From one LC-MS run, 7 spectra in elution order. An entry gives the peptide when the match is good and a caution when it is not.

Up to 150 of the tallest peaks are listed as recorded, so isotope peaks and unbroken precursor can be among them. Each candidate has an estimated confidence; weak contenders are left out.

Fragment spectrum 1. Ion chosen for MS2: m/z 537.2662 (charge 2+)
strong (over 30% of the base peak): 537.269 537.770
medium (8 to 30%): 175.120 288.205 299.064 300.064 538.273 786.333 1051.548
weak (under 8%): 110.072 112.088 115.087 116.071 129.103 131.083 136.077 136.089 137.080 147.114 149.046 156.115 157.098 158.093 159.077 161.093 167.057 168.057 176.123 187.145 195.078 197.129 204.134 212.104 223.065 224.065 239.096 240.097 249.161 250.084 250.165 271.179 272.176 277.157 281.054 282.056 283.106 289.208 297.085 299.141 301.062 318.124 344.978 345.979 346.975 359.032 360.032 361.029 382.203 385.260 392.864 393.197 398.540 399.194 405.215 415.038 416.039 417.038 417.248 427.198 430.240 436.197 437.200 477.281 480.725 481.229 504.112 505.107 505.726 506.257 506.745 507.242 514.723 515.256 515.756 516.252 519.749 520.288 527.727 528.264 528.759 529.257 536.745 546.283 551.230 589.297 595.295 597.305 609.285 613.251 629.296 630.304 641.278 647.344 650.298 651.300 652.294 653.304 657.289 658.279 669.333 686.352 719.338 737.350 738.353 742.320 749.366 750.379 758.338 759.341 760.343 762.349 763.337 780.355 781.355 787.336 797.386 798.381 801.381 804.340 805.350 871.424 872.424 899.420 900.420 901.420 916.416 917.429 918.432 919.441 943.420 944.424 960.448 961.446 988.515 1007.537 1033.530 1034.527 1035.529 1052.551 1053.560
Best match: IYQTEELR with a sodium ion in place of a proton (+21.982 Da); the site is not settled (90%)
Peak identities:
m/z 175.120: y1
m/z 288.205: y2
m/z 417.248: y3
m/z 797.386: y6
m/z 399.194: y6^2+
m/z 960.448: y7
m/z 480.725: y7^2+
m/z 277.157: b2
m/z 405.215: b3
m/z 657.289: b5
m/z 786.333: b6
m/z 899.420: b7
m/z 158.093: y1-NH3
m/z 271.179: y2-NH3
m/z 652.294: y5-NH3
m/z 780.355: y6-NH3
m/z 943.420: y7-NH3
m/z 249.161: a2
m/z 629.296: a5
m/z 758.338: a6
m/z 871.424: a7
m/z 528.264: precursor-H2O^2+
m/z 537.269: precursor^2+
m/z 112.088: immonium R-NH3
m/z 136.077: immonium Y
m/z 137.080: immonium Y 13C
m/z 176.123: y1 13C
m/z 250.165: a2 13C
m/z 289.208: y2 13C
m/z 481.229: y7^2+ 13C
m/z 537.770: precursor^2+ 13C
m/z 538.273: precursor^2+ 13C2
m/z 630.304: a5 13C
m/z 759.341: a6 13C
m/z 760.343: a6 13C2
m/z 781.355: y6-NH3 13C
m/z 787.336: b6 13C
m/z 872.424: a7 13C
m/z 944.424: y7-NH3 13C
m/z 961.446: y7 13C

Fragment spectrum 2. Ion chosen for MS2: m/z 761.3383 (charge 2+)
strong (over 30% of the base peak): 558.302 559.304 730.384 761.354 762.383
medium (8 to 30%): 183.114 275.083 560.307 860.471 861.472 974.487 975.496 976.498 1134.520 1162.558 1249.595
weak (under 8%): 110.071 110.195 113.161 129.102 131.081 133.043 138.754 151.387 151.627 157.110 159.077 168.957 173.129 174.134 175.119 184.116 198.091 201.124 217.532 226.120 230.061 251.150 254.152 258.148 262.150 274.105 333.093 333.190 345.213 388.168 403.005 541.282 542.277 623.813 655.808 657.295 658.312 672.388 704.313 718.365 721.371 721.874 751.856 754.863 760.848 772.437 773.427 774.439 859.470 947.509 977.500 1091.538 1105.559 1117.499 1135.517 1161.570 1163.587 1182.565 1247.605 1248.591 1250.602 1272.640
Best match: C[Carbamidomethyl]NIC[Carbamidomethyl]GAQFNRPAN (70%)
Peak identities:
m/z 718.365: y6
m/z 974.487: y9
m/z 1134.520: y10
m/z 1247.605: y11
m/z 275.083: b2
m/z 388.168: b3
m/z 1117.499: y10-NH3
m/z 133.043: a1
m/z 975.496: y9 13C
m/z 976.498: y9 13C2
m/z 977.500: y9 13C3
m/z 1135.517: y10 13C

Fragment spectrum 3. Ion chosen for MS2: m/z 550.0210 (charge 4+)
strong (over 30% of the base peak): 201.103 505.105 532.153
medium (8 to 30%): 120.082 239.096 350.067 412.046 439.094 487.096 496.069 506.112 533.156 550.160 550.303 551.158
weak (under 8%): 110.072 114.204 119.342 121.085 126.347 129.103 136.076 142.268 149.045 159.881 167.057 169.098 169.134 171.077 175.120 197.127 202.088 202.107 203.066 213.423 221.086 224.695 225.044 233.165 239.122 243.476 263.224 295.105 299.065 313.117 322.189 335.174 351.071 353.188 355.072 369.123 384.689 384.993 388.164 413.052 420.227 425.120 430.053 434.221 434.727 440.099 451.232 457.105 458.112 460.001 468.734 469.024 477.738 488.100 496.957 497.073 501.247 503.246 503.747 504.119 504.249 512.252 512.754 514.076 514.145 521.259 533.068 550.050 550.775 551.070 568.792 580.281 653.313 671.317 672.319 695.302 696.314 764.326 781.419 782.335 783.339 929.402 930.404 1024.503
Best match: SLAHVFQGELVSSFDEEFR (85%)
Peak identities:
m/z 175.120: y1
m/z 322.189: y2
m/z 451.232: y3
m/z 580.281: y4
m/z 695.302: y5
m/z 929.402: y7
m/z 110.072: immonium H
m/z 120.082: immonium F
m/z 121.085: immonium F 13C
m/z 930.404: y7 13C

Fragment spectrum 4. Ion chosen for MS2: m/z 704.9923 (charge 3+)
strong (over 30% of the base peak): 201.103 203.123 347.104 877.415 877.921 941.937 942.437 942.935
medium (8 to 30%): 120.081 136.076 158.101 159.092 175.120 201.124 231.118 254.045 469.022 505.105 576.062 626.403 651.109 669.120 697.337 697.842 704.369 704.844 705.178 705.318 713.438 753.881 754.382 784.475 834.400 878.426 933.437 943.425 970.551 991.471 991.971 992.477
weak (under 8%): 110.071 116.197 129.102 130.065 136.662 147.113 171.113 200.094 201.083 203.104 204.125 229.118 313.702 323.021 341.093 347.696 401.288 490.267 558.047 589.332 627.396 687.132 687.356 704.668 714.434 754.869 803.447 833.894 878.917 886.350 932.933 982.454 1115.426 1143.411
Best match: not identified

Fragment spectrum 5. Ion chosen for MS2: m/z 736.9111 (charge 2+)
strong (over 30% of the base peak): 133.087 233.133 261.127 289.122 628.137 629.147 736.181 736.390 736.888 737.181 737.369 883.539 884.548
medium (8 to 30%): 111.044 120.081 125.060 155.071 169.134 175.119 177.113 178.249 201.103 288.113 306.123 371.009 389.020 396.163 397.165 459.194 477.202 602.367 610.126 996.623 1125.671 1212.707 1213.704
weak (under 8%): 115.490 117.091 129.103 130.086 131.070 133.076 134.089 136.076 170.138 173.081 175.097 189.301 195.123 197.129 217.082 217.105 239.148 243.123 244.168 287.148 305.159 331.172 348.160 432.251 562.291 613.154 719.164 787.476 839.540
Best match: M[Oxidation]LSELPALGISGIR (99%)
Peak identities:
m/z 175.119: y1
m/z 432.251: y4
m/z 602.367: y6
m/z 883.539: y9
m/z 996.623: y10
m/z 1125.671: y11
m/z 1212.707: y12
m/z 261.127: b2
m/z 348.160: b3
m/z 477.202: b4
m/z 197.129: b2-CH4SO
m/z 459.194: b4-H2O
m/z 233.133: a2
m/z 884.548: y9 13C
m/z 1213.704: y12 13C

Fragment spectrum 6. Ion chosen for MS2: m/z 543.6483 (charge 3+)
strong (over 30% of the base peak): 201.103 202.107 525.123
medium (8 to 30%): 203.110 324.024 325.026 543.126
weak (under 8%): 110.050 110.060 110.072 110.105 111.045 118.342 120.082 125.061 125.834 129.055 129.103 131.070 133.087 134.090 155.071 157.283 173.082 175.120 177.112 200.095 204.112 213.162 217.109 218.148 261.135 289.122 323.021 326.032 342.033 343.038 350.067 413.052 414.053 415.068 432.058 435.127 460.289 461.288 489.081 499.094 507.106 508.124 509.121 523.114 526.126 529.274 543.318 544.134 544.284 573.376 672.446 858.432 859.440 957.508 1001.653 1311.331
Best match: [Carbamidomethyl]-SRDILTDVVIVVSR (20%); else SRDILTD[Carbamidomethyl]VVIVVSR (10%); else SRD[Carbamidomethyl]ILTDVVIVVSR (5%)
The fragments leave the site open.
Peak identities, assuming the first:
m/z 175.120: y1
m/z 460.289: y4
m/z 573.376: y5
m/z 672.446: y6
m/z 529.274: b4
m/z 858.432: b7
m/z 957.508: b8
m/z 859.440: b7 13C

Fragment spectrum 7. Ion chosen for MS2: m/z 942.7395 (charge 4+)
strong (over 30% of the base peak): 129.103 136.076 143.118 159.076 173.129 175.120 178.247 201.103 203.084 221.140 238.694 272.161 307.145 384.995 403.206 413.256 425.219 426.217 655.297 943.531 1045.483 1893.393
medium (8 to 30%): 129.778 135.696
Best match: SAIYVATVETLAQLHSLNIQSLQLEGYGIGAGYC[Carbamidomethyl]K (60%)
Peak identities:
m/z 307.145: y2
m/z 655.297: y6
m/z 1045.483: y10
m/z 159.076: b2
m/z 272.161: b3
m/z 129.103: y1-H2O
m/z 136.076: immonium Y

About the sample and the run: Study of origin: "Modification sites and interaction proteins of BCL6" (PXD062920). Sample source (organism): Homo sapiens. The sample: material: BCL6 immunocomplex gel band; extract: BCL6 immunoprecipitation, in-gel trypsin digest; treatment: bait: BCL6. enzyme=trypsin. MS instrument: Orbitrap Fusion Lumos | fragmentation: HCD.